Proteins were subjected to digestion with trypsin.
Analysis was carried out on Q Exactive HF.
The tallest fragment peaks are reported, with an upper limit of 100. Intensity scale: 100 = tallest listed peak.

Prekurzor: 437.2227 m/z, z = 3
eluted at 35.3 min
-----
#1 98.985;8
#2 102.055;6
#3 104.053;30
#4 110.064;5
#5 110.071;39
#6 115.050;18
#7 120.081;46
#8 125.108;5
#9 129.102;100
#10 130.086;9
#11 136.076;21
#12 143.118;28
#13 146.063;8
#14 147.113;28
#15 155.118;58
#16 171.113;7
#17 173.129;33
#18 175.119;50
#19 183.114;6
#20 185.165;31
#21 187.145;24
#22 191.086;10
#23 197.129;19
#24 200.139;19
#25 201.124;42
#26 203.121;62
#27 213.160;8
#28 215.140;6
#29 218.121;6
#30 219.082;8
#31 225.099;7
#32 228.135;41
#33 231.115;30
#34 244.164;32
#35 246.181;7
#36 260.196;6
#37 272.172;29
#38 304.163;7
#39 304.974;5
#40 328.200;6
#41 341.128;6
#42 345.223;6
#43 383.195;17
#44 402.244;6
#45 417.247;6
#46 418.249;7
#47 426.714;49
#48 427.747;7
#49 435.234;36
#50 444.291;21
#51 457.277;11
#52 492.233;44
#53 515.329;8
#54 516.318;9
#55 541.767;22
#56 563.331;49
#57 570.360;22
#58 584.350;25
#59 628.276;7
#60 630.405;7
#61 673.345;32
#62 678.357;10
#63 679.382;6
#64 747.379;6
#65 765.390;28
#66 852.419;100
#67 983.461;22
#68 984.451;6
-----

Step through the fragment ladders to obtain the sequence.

Charge 3+ and m/z 437.2227 put the neutral mass of the precursor at 1308.646 Da.

Reading from the C-terminal end, the y series starts at water plus a proton (19.018):
y1 175.119: +156.101 = R
y2 272.172: +97.053 = P
y3 435.234: +163.062 = Y
y4 563.331: +128.097 = K
y5 678.357: +115.026 = D
y6 765.390: +87.033 = S
y7 852.419: +87.029 = S
y8 983.461: +131.042 = M
From the last y ion to the whole peptide (MH+): 326.19 = a stretch of undetermined residues

From the N-terminus, the b series, with one proton (1.007) as its origin:
b? 115.050: +114.043 = tentatively N, or G + G
b? 228.135: +113.085 = L/I

Across the two ladders, b 228.135 to the complement of y 983.461: 99.06 = V

Combined: [gap 114.043]LVMSSDKYPR. These steps give only the mass of each gap. L is written for L/I.

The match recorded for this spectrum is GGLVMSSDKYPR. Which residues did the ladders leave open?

Gap 114.043 -> GG (114.043)
Total: 1308.650 Da calculated, 1308.646 Da from the precursor.

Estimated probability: 99%
Annotation: immonium M 104.053, b2 115.050, immonium Y 136.076, int. GL-CO 143.118, int. GL 171.113, y1 175.119, int. LV-CO 185.165, int. MS-CO 191.086, a3 200.139, int. VM-CO 203.121, int. LV 213.160, y3^2 218.121, int. MS 219.082, b3 228.135, int. VM 231.115, y2 272.172, y6^2 383.195, y7^2 426.714, y3 435.234, y8^2 492.233, y9^2 541.767, y4 563.331, y5 678.357, y6-H2O 747.379, y6 765.390, y7 852.419, y8 983.461